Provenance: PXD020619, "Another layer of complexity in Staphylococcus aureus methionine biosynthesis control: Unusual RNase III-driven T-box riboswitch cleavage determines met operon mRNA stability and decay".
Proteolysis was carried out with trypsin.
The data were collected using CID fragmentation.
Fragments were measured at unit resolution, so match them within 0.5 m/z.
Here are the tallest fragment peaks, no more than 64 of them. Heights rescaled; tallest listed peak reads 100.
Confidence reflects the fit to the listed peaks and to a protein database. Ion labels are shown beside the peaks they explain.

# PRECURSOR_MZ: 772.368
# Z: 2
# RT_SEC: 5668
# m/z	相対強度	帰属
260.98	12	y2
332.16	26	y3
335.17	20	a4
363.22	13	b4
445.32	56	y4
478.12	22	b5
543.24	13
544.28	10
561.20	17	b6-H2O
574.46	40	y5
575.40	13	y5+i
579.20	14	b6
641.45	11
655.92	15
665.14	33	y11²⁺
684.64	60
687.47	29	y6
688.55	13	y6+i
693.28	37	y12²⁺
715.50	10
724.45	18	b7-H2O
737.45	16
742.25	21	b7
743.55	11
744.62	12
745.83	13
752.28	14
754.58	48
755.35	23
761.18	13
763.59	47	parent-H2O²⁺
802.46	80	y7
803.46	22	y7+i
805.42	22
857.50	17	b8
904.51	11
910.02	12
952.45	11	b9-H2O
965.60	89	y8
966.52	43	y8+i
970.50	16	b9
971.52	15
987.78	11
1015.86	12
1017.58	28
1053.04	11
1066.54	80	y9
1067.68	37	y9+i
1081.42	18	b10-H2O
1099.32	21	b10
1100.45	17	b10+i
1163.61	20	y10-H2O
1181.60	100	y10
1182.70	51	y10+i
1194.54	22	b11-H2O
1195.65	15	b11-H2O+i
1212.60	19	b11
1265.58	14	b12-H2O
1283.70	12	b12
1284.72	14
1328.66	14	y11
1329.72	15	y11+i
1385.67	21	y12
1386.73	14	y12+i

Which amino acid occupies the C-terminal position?
Residue: lysine (K).

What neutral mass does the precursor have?
Mass (neutral) 1542.721 Da, computed as (m/z − 1.00728) × 2.

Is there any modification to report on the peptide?
No reportable modification.

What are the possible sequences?
SAGFDTYDLELANK, probability 0.99

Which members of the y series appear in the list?
y2, y3, y4, y5, y6, y7, y8, y9, y10, y11 and y12.

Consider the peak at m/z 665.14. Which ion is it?
At m/z 665.14: y11²⁺, corresponding to the last 11 residues (FDTYDLELANK), charge 2+.

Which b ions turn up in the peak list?
b4, b5, b6, b7, b8, b9, b10, b11 and b12.